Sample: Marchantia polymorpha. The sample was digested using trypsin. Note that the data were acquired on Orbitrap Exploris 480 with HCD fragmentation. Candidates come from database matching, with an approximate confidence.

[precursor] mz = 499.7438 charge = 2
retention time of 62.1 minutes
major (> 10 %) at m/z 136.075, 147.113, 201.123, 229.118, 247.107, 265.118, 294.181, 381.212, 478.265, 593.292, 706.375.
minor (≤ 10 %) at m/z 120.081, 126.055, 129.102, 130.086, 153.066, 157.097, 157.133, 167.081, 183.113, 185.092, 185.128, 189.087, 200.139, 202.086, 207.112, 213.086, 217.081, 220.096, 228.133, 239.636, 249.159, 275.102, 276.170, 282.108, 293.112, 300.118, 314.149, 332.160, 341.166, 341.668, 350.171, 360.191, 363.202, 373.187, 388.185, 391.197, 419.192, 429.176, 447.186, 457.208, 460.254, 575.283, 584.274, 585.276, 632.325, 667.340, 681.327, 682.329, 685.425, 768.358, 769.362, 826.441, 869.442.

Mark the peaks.
y4 = 478.265 | a2 = 265.118 | imm Y = 136.075 | y5 = 593.292 | internal-ID-CO = 201.123 | y2 = 294.181 | y3 = 381.212 | internal-ID = 229.118 | y6 = 706.375 | y1 = 147.113 | y1-H2O = 129.102 | internal-PS = 185.092 | y4-H2O = 460.254 | internal-PSF-H2O = 314.149 | imm F = 120.081 | internal-DPS-H2O = 282.108 | internal-DPS = 300.118 | b2-H2O = 275.102 | internal-PSF = 332.160 | b2 = 293.112 | y1-NH3 = 130.086 | internal-PS-H2O = 167.081 | y3-H2O = 363.202 | internal-PS-CO = 157.097 | y2-H2O = 276.170 | y4²⁺ = 239.636 | b3-H2O = 388.185 | y5-H2O = 575.283 | y7 = 869.442 | internal-DP = 213.086 | internal-DPSF = 447.186

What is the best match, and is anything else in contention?
EYIDPSFK
Estimated confidence: 99%
Alternative assignments: none found

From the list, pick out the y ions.
y1, y2, y3, y4, y5, y6 and y7.

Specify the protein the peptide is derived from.
UDP-glucose 4,6-dehydratase (AXG93_4666s1170, A0A176W4M3), residues 620 to 627 (other genes whose proteins hold it: 1).